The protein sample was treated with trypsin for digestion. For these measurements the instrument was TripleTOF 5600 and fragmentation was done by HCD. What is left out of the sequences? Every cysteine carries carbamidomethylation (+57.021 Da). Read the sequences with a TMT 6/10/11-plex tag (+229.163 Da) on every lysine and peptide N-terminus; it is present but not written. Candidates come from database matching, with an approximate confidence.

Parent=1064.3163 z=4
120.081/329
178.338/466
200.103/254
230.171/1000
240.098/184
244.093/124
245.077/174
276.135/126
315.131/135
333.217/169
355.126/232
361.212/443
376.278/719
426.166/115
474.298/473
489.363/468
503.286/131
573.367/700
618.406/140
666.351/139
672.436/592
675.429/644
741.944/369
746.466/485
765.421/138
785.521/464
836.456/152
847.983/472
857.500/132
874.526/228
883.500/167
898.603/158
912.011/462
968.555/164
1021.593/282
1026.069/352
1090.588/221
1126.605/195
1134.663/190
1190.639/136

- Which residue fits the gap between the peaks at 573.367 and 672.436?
  The match is valine (V): gap 99.069, residue mass 99.068.

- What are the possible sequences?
  #1 MLVVLLQANRDPDAGIDEAQVEQDAQALFQAGELK - 0.99

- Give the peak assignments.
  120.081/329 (Imm-F)
178.338/466 (n/a)
200.103/254 (internal QA)
230.171/1000 (tag ion)
240.098/184 (n/a)
244.093/124 (internal QD)
245.077/174 (internal DE)
276.135/126 (internal FQ)
315.131/135 (internal QDA)
333.217/169 (a1)
355.126/232 (n/a)
361.212/443 (b1)
376.278/719 (y1)
426.166/115 (n/a)
474.298/473 (b2)
489.363/468 (y2)
503.286/131 (n/a)
573.367/700 (b3)
618.406/140 (y3)
666.351/139 (n/a)
672.436/592 (b4)
675.429/644 (y4)
741.944/369 (b11++)
746.466/485 (y5)
765.421/138 (n/a)
785.521/464 (b5)
836.456/152 (n/a)
847.983/472 (b13++)
857.500/132 (y6-NH3)
874.526/228 (y6)
883.500/167 (b14++)
898.603/158 (b6)
912.011/462 (b15++)
968.555/164 (b16++)
1021.593/282 (y7)
1026.069/352 (b17++)
1090.588/221 (b18++)
1126.605/195 (n/a)
1134.663/190 (n/a)
1190.639/136 (n/a)